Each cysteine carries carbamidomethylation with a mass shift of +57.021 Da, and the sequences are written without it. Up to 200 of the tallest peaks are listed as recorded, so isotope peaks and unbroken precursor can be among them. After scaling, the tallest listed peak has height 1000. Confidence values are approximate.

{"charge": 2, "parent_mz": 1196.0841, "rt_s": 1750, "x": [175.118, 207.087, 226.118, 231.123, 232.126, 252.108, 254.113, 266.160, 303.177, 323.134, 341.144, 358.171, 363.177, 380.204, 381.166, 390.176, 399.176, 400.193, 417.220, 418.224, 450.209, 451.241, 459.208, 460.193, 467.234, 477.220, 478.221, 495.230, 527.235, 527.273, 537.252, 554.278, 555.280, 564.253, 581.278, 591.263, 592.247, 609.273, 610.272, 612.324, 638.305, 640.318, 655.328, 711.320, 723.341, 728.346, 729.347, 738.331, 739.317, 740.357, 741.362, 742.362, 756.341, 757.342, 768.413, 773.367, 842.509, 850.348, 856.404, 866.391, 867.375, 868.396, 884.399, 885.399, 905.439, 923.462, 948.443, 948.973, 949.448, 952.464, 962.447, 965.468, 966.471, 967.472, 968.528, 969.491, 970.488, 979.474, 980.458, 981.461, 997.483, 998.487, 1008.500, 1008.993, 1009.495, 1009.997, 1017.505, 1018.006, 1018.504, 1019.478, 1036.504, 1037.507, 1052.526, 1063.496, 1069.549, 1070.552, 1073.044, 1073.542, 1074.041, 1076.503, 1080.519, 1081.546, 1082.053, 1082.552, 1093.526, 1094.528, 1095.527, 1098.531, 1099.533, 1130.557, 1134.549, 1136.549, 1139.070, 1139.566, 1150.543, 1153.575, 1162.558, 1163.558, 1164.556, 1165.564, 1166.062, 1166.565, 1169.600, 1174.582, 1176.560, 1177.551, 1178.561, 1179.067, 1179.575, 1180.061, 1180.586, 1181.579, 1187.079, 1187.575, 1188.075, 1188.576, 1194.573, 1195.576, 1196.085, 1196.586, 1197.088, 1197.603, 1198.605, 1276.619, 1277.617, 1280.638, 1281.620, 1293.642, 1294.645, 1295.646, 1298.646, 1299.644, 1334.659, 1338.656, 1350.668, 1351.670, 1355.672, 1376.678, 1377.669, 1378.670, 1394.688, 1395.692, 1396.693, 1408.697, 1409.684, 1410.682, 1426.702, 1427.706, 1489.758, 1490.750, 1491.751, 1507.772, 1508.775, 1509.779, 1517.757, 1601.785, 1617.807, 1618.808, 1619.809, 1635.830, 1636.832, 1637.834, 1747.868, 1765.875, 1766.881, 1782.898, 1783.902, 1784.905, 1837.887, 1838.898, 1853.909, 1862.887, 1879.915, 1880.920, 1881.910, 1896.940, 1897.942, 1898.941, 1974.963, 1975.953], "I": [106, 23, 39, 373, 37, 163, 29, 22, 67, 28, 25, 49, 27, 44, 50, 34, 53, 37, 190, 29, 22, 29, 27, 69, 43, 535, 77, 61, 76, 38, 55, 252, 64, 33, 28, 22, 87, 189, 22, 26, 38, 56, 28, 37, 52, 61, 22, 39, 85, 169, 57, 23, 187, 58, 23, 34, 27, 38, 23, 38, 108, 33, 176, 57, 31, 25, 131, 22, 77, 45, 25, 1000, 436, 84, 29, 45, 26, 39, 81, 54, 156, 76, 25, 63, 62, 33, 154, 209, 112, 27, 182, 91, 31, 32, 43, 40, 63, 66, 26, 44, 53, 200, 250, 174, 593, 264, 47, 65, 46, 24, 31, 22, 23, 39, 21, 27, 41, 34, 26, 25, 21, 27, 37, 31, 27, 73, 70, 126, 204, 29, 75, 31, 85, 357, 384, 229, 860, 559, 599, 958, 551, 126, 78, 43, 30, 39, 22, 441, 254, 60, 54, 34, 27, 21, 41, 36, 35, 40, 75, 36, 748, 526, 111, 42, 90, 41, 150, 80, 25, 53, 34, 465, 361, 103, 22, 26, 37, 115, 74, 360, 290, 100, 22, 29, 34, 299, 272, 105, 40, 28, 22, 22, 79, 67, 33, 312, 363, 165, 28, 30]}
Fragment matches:
y1: 175.118
internal PQ: 226.118
internal HN: 252.108
internal KH: 266.160
y2: 303.177
b3-NH3: 341.144
b3: 358.171
internal KHN: 380.204
internal NFQ: 390.176
internal HNF: 399.176
y3-NH3: 400.193
y3: 417.220
y3 isotope: 418.224
a4: 467.234
b4-H2O: 477.220
b4-H2O isotope: 478.221
b4: 495.230
internal HNFQ: 527.235
internal KHNF: 527.273
y4-NH3: 537.252
y4: 554.278
y4 isotope: 555.280
a5: 581.278
b5-H2O: 591.263
b5-NH3: 592.247
b5: 609.273
b5 isotope: 610.272
a6: 728.346
a6 isotope: 729.347
b6-H2O: 738.331
b6-NH3: 739.317
y5: 740.357
y5 isotope: 741.362
y5 2nd isotope: 742.362
b6: 756.341
b6 isotope: 757.342
a7: 856.404
b7-H2O: 866.391
b7-NH3: 867.375
b7: 884.399
b7 isotope: 885.399
y7-NH3: 948.443
y16++: 948.973
y7-NH3 isotope: 949.448
y7: 965.468
y7 isotope: 966.471
y7 2nd isotope: 967.472
a8: 969.491
a8 isotope: 970.488
b8-H2O: 979.474
b8-NH3: 980.458
b8-NH3 isotope: 981.461
b8: 997.483
b8 isotope: 998.487
y17-H2O++: 1008.500
y17-NH3++: 1008.993
y17-NH3++ isotope: 1009.495
y17-NH3++ 2nd isotope: 1009.997
y17++: 1017.505
y17++ isotope: 1018.006
y17++ 2nd isotope: 1018.504
y8-NH3: 1019.478
y8: 1036.504
y8 isotope: 1037.507
y18-NH3++: 1073.044
y18-NH3++ isotope: 1073.542
y18-NH3++ 2nd isotope: 1074.041
y9-NH3: 1076.503
b9-H2O: 1080.519
y18++: 1081.546
y18++ isotope: 1082.053
y18++ 2nd isotope: 1082.552
y9: 1093.526
y9 isotope: 1094.528
y9 2nd isotope: 1095.527
b9: 1098.531
b9 isotope: 1099.533
y19-NH3++: 1130.557
y19++: 1139.070
y19++ isotope: 1139.566
y10-H2O: 1176.560
y10-NH3: 1177.551
y10-NH3 isotope: 1178.561
precursor-H2O++: 1187.079
precursor-NH3++: 1187.575
precursor-NH3++ isotope: 1188.075
precursor-NH3++ 2nd isotope: 1188.576
precursor++: 1196.085
precursor++ isotope: 1196.586
precursor++ 2nd isotope: 1197.088
y11-NH3: 1276.619
y11-NH3 isotope: 1277.617
b11-H2O: 1280.638
b11-NH3: 1281.620
y11: 1293.642
y11 isotope: 1294.645
y11 2nd isotope: 1295.646
b11: 1298.646
b11 isotope: 1299.644
b12: 1355.672
y12-H2O: 1376.678
y12-NH3: 1377.669
y12-NH3 isotope: 1378.670
y12: 1394.688
y12 isotope: 1395.692
y12 2nd isotope: 1396.693
b13-H2O: 1408.697
b13-NH3: 1409.684
b13-NH3 isotope: 1410.682
b13: 1426.702
b13 isotope: 1427.706
y13-H2O: 1489.758
y13-NH3: 1490.750
y13-NH3 isotope: 1491.751
y13: 1507.772
y13 isotope: 1508.775
y13 2nd isotope: 1509.779
y14-H2O: 1617.807
y14-NH3: 1618.808
y14-NH3 isotope: 1619.809
y14: 1635.830
y14 isotope: 1636.832
y14 2nd isotope: 1637.834
y15-NH3: 1765.875
y15-NH3 isotope: 1766.881
y15: 1782.898
y15 isotope: 1783.902
y15 2nd isotope: 1784.905
b16: 1837.887
b16 isotope: 1838.898
y16-NH3: 1879.915
y16-NH3 isotope: 1880.920
y16-NH3 2nd isotope: 1881.910
y16: 1896.940
y16 isotope: 1897.942
y16 2nd isotope: 1898.941
b17: 1974.963
b17 isotope: 1975.953
Candidate: NDKHNFQLTVTGAPQWHNQR
Conf.: very high
Runners-up: n/a
PTMs: none
Formula: C104H155N35O31
Calculated monoisotopic mass: 2390.1628 Da
Error: -3.8 ppm
Bond coverage: 17 of 19
Protein's organism: Flavobacterium johnsoniae
Order taken from the database: V10-T11, P14-Q15

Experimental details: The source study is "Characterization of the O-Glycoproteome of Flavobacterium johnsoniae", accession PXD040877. Species sampled: Flavobacterium johnsoniae UW101. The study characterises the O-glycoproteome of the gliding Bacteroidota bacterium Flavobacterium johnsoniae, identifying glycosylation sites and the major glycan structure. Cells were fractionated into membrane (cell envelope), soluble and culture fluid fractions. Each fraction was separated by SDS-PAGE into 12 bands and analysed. Recorded for this sample: strain: UW101; extract: SDS-PAGE gel bands, trypsin digest. The proteins had been digested by trypsin. Spectrometer: Orbitrap Fusion Lumos.